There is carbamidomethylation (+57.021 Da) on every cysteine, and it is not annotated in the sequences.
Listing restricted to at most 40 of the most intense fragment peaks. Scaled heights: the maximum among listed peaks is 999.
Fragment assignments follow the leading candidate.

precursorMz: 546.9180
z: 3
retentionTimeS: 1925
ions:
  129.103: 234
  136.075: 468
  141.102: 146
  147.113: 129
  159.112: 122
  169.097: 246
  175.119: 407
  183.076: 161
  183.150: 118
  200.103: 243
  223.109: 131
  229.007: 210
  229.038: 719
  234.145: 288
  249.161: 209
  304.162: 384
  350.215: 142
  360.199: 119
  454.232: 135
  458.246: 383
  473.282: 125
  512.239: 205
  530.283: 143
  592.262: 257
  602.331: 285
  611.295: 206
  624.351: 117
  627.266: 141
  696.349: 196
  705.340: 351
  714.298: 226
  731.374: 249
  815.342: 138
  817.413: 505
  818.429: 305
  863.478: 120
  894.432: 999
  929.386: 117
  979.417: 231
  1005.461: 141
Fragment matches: 147.113 is y1+ +K | 234.145 is y2+ +S | 512.239 is y4+ +YD | 627.266 is y5+ +D | 714.298 is y6+ +S | 815.342 is y7+ +T | 929.386 is y8+ +N | 350.215 is b3+ +VIH | 611.295 is b5+ +TC | 129.103 is y1-H2O+ | 454.232 is b8-H2O++ | 136.075 is imm(Y)
First choice: VIHTCVNTSDYDSK [high]
Modified residues: only the fixed ones
Formula: C68H107N19O26S
Calculated monoisotopic mass: 1637.7355 Da
Error: -2.1 ppm
Explained intensity: 24%
Species: Homo sapiens
Termini: one end was not made by the enzyme

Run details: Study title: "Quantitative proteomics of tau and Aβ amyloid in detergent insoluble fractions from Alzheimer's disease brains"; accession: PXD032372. The material is from Homo sapiens. The sample: material: frontal cortex; clinical group: Alzheimer's disease. Proteolytic enzyme: trypsin. Recorded with HCD fragmentation (instrument: Orbitrap Eclipse).